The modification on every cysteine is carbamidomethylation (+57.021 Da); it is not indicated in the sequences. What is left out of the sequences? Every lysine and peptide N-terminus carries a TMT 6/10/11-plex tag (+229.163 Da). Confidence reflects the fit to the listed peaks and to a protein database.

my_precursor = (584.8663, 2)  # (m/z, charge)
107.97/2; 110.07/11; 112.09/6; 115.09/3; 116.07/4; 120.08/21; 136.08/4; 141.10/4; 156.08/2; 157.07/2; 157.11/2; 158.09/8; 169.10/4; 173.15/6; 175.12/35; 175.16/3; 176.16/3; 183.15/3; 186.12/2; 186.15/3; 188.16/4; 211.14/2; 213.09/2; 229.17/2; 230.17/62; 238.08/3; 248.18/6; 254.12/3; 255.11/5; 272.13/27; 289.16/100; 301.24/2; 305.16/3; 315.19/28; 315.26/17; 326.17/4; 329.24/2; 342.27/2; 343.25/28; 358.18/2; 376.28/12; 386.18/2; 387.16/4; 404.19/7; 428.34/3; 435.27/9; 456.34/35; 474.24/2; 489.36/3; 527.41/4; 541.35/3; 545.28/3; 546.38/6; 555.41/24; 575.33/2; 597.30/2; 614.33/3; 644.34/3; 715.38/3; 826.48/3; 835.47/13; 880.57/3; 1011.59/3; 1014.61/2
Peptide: IIVPLN[Deamidated]NR
Confidence: 0.99
Not ruled out: n/a
Modifications: deamidation on N6 | Formula: C50[13C]4H94N13[15N]O14 | Calculated monoisotopic mass: 1167.7178 Da | Matched intensity: 65% | Bond coverage: 6 of 7 | Protein's organism: Homo sapiens | Measured neutral mass: 1167.718 Da | Order not fixed by the main ion series: P4-L5
Identified fragments: 112.09 [Imm-R-NH3]; 157.11 [y1-H2O]; 158.09 [y1-NH3]; 175.12 [y1]; 183.15 [internal-PL-CO]; 211.14 [internal-PL]; 230.17 [tag ion]; 272.13 [y2-NH3]; 289.16 [y2]; 315.26 [a1]; 326.17 [internal-PLN[Deamidated]]; 343.25 [b1]; 386.18 [y3-H2O]; 387.16 [y3-NH3]; 404.19 [y3]; 428.34 [a2]; 456.34 [b2]; 527.41 [a3]; 555.41 [b3]; 597.30 [y5-NH3]; 614.33 [y5]; 826.48 [y7]; 880.57 [b6]

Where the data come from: Sample source (organism): Homo sapiens. The sample: run type: fraction series; material: corneal stroma tissue (surgical lenticule); clinical group: myopia; tmt channels: low myopia (3 pools) and high myopia (3 pools); fraction: fraction 11. The protease here was trypsin. Instrument used: Q Exactive. Fragmentation used: HCD.